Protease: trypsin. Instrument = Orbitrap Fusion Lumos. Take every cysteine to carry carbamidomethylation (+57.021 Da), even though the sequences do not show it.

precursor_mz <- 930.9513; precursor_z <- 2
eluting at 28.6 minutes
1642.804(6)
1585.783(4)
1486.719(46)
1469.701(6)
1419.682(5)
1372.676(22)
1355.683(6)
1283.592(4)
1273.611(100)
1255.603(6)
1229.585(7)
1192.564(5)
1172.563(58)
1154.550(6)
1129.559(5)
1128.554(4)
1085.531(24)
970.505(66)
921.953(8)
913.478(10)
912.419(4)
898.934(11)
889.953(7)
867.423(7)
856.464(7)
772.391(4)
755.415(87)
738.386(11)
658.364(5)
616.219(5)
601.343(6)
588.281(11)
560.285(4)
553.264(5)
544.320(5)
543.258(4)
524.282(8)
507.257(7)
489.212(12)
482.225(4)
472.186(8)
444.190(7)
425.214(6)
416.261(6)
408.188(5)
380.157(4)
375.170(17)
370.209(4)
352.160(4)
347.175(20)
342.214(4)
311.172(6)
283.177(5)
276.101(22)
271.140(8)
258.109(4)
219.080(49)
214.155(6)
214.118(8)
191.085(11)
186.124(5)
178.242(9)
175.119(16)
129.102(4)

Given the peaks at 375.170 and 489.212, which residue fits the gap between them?
The interval measures 114.042 and matches asparagine (N), residue mass 114.043.

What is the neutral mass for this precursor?
The expression (m/z − 1.00728) × 2 evaluates to 1859.888 Da.

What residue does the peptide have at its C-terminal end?
Arginine, i.e. R.

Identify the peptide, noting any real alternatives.
M[+15.9949]AGVNVTSDGGTPGGGAQIR - 0.99

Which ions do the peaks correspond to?
175.119 [y1], 186.124 [VN-CO internal], 191.085 [a2], 214.118 [VN internal], 219.080 [b2], 271.140 [GVN internal], 276.101 [b3], 311.172 [b4-CH4SO], 347.175 [a4], 370.209 [GVNV internal], 375.170 [b4], 416.261 [y3], 425.214 [b5-CH4SO], 472.186 [b5-NH3], 489.212 [b5], 524.282 [b6-CH4SO], 544.320 [y5], 560.285 [a6], 588.281 [b6], 601.343 [y6], 658.364 [y7], 738.386 [y8-NH3], 755.415 [y8], 856.464 [y9], 913.478 [y10], 970.505 [y11], 1085.531 [y12], 1154.550 [y13-H2O], 1172.563 [y13], 1255.603 [y14-H2O], 1273.611 [y14], 1372.676 [y15], 1469.701 [y16-NH3], 1486.719 [y16], 1585.783 [y17], 1642.804 [y18]

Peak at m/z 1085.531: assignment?
m/z 1085.531 = y12; the last 12 residues (DGGTPGGGAQIR), charge 1+.

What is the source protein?
SusC/RagA family protein (CTM58_09530, A0A2M8TWG0), residues 149 to 168; it is shared, with other genes numbering 12.